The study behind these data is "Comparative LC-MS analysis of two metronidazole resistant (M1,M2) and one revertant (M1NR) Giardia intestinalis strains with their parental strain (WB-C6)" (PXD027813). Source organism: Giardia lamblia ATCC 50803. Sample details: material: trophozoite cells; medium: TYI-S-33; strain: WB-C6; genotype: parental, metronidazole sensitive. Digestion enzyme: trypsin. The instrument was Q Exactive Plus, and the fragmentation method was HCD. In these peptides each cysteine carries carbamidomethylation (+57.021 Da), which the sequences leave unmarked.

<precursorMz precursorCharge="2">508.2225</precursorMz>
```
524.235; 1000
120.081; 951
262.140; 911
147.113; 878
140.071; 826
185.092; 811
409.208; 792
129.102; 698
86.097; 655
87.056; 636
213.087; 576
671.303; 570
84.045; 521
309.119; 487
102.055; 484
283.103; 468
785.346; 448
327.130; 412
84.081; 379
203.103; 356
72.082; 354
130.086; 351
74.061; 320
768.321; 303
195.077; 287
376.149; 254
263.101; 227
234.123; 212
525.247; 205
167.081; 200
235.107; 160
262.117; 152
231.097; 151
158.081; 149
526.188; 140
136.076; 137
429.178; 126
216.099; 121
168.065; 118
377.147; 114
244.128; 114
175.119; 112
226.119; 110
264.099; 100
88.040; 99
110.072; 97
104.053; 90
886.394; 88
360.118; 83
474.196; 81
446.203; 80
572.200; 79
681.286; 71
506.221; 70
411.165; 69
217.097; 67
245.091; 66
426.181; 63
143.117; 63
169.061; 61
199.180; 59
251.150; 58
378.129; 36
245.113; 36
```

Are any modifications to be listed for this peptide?
The answer is no.

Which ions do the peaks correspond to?
  147.11 y1
  262.14 y2
  409.21 y3
  524.24 y4
  671.30 y5
  785.35 y6
  886.39 y7
  231.10 b2
  129.10 y1-H2O
  130.09 y1-NH3
  244.13 y2-H2O
  245.11 y2-NH3
  506.22 y4-H2O
  768.32 y6-NH3
  213.09 b2-H2O
  327.13 b3-H2O
  474.20 b4-H2O
  102.06 a1
  203.10 a2
  216.10 int(TN)
  234.12 int(NF-CO)
  235.11 int(FD-CO)
  262.12 int(NF)
  263.10 int(FD)
  377.15 int(NFD)
  378.13 int(DFD)
  74.06 imm. T
  84.05 imm. E-H2O
  84.08 imm. K-NH3
  87.06 imm. N
  88.04 imm. D
  120.08 imm. F

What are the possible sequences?
ETNFDFDK 0.99